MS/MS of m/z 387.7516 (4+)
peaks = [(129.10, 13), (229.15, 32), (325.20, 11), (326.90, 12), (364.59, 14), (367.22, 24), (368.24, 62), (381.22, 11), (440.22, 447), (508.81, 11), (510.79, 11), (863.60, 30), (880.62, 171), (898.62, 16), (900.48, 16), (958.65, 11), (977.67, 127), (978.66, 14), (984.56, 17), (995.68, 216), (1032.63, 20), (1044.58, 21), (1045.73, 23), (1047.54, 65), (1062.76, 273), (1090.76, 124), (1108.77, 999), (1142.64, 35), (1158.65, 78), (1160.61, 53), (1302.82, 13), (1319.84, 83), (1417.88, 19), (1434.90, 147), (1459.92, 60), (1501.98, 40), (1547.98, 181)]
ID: APRDVRVRKIKPL, probability 0.90
Calculated monoisotopic mass: 1546.9784 Da
Precursor error: -0.7 ppm
Cleavages seen: 3 of 12
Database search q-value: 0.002
Neutral mass: 1546.977 Da
Order taken from the database: A1-R3, V5-K11, P12-L13
Ion assignments: {"y9": 1108.77, "b4": 440.22, "precursor": 1547.98, "b11": 1319.84, "y12-NH3": 1459.92, "y2": 229.15, "b11-NH3": 1302.82, "b3": 325.20}

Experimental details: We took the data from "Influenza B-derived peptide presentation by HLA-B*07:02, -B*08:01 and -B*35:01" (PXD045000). This one is from Homo sapiens. The sample: strain: C1R.B*07:02; material: B-lymphoblastoid cells; genotype: transfected with HLA-B*07:02; treatment: uninfected; extract: HLA class I peptides immunopurified with W6/32 antibody; fraction: pool 3. Enzyme: none (no digestion step). The peptides were measured on Q Exactive.